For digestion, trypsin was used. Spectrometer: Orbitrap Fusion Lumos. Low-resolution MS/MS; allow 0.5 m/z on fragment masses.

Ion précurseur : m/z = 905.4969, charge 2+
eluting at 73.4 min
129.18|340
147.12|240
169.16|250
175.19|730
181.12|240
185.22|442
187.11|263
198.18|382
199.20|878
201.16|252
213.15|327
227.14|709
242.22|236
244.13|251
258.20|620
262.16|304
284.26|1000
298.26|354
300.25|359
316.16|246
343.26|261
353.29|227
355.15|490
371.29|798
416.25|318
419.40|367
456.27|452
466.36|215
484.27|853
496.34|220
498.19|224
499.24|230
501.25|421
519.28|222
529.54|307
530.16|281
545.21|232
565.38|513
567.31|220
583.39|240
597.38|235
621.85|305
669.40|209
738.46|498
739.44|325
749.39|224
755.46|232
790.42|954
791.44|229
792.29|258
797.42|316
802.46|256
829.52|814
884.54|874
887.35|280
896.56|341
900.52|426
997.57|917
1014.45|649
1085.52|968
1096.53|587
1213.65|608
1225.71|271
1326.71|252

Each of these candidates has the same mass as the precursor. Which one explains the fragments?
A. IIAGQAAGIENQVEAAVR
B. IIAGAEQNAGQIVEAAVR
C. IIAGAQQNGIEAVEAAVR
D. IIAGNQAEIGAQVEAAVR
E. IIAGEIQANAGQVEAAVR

The answer is E.

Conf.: 99%
Annotation:
y1 175.19
a2 199.20
b2 227.14
b3 298.26
b4 355.15
y4 416.25
a5 456.27
b5-18 466.36
b5 484.27
y5 545.21
b6 597.38
y7-17 755.46
y16(2+) 792.29
y8 829.52
parent-18(2+) 896.56
y9 900.52
y10 1014.45
y11 1085.52
y12 1213.65
y13 1326.71